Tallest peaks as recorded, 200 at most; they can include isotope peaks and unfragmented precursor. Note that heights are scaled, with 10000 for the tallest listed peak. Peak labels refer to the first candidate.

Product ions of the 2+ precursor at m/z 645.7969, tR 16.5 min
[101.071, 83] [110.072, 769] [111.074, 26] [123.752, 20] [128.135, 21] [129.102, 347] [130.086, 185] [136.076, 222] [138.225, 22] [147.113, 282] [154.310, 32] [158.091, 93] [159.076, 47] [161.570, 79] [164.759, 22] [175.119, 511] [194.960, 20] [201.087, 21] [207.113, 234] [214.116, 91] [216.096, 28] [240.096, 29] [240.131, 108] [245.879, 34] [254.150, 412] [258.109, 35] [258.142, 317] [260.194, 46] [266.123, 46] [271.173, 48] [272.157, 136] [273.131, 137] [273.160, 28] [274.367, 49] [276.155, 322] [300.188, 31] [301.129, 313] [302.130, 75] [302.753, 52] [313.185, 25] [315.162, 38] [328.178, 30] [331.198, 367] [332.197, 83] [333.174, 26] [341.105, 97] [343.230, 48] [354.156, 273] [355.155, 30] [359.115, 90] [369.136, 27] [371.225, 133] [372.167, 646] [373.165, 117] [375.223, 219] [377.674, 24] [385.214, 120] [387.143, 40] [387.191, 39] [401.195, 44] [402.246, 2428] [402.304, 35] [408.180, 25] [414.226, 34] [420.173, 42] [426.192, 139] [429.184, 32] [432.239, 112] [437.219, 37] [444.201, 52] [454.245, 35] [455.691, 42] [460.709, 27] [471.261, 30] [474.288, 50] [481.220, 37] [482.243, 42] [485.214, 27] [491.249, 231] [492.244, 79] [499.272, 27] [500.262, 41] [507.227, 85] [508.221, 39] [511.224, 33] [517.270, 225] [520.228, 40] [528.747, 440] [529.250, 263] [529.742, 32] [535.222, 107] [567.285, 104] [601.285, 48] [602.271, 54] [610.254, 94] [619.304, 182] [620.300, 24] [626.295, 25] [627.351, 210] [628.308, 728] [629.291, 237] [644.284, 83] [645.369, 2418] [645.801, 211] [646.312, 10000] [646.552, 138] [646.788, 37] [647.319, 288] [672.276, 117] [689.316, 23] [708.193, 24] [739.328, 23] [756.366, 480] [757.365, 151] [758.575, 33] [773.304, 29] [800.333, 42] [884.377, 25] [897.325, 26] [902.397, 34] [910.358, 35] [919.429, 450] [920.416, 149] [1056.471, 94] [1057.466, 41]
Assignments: 147.113 is y1, 276.155 is y2, 491.249 is y4, 619.304 is y5, 756.366 is y6, 919.429 is y7, 1056.471 is y8, 528.747 is y8++, 372.167 is b3, 535.222 is b4, 672.276 is b5, 800.333 is b6, 444.201 is b7++, 508.221 is b8++, 129.102 is y1-H2O, 130.086 is y1-NH3, 258.142 is y2-H2O, 387.191 is y3-NH3, 601.285 is y5-H2O, 602.271 is y5-NH3, 739.328 is y6-NH3, 902.397 is y7-NH3, 520.228 is y8-NH3++, 354.156 is b3-H2O, 207.113 is a2, 645.801 is precursor++, 101.071 is imm Q, 110.072 is imm H, 136.076 is imm Y, 111.074 is imm H isotope, 529.250 is y8++ isotope, 757.365 is y6 isotope, 1057.466 is y8 isotope
Sequence: AYHYHQSQEK - 99%
Monoisotopic mass: 1289.5789 Da
Explained intensity: 23%
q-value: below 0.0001
Source protein: Mitochondrial pyruvate carrier (Mpc2a, Q9VHB1)
Measured neutral mass: 1289.579 Da
Order not shown by the fragments: A1-Y2

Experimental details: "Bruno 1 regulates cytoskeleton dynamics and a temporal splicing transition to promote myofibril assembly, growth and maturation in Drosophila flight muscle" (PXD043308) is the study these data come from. Sample species: Drosophila melanogaster. Sample details: material: flight muscle. enzyme=trypsin. The spectra come from Q Exactive HF, and fragmentation was by HCD.